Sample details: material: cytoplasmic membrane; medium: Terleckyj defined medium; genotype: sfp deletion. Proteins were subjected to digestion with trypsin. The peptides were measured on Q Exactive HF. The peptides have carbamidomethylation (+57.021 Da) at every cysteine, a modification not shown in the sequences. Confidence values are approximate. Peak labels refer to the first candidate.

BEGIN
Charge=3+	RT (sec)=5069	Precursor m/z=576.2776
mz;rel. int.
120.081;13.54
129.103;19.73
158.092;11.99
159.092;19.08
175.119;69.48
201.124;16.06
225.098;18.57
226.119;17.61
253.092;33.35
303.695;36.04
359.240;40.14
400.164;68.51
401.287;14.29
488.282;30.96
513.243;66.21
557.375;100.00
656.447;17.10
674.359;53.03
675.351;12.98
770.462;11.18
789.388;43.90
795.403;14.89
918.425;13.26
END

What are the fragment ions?
175.119,y1+
400.164,b3+
513.243,b4+
674.359,y5+
789.388,y6+
359.240,y3+
253.092,b2+
488.282,y4+
159.092,W immonium
225.098,a2+
226.119,internal PQ
120.081,F immonium
918.425,y7+
158.092,y1-NH3+

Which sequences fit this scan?
N[Deamidated]HFIPQAEDWEALR [0.98]

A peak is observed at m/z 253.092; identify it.
The signal at m/z 253.092 is annotated b2+: the first 2 residues (NH), charge 1+.